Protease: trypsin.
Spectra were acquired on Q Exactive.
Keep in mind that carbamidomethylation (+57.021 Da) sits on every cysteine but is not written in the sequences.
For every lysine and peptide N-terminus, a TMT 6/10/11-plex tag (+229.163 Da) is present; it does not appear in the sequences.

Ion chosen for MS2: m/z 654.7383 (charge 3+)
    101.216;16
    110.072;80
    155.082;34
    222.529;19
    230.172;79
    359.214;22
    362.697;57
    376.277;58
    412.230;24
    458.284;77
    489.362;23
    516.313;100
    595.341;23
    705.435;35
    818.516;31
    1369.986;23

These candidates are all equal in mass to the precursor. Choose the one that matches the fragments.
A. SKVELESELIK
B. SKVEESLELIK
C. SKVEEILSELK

Answer: C, SKVEEILSELK. How many b and y ions does each candidate match? 4 for A, 4 for B and 6 for C.

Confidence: 99%
Identified fragments: [(376.277, "y1 +K"), (489.362, "y2 +L"), (705.435, "y4 +SE"), (818.516, "y5 +L"), (595.341, "y8^2 +EEI"), (516.313, "b5^2"), (230.172, "whole tag")]